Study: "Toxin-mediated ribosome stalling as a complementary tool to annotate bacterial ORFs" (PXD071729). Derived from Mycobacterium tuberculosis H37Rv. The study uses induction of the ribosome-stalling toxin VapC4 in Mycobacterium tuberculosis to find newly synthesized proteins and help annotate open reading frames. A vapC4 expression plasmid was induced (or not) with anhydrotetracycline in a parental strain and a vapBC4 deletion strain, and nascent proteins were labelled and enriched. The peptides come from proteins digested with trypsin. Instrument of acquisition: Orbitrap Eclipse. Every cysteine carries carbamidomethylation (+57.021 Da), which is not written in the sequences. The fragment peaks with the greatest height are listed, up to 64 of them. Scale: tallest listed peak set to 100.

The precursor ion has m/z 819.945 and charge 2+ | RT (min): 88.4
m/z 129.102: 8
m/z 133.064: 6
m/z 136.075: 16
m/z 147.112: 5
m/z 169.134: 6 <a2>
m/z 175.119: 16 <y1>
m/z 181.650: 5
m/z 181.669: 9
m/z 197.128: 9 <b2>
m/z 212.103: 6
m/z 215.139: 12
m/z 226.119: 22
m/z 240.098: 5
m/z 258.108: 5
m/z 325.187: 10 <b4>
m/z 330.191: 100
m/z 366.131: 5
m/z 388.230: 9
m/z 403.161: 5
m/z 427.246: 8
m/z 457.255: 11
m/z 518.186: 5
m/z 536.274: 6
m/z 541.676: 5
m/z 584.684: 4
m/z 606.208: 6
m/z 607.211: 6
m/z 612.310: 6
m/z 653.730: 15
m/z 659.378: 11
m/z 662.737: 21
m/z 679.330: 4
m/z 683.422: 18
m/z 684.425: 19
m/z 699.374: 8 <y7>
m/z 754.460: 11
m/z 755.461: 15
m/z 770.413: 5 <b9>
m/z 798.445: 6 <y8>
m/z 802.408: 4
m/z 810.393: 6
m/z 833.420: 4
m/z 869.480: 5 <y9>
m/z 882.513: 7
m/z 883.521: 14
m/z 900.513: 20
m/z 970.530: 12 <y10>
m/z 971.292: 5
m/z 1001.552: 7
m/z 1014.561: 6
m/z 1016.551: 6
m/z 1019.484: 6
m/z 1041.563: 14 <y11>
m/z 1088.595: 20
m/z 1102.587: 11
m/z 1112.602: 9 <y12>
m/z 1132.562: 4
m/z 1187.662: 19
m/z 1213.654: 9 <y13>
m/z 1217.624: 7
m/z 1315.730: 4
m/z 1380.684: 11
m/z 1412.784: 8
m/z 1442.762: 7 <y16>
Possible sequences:
  VPAGTTAATAVGEAGLPR - 0.99
Chemical formula: C70H119N21O24; Monoisotopic mass: 1637.8737 Da; Backbone bonds with an ion: 10 of 17; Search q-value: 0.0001; From protein: Threonine--tRNA ligase (thrS, P9WFT5); Residues whose order the peaks leave open: V1-P2, A3-G4, G12-P17
Probable second peptide in the scan: QEYDSMQAPVVGGVR (2+, m/z 818.39): 258.108 -> b2; 388.230 -> y4; 683.422 -> y7; 754.460 -> y8; 882.513 -> y9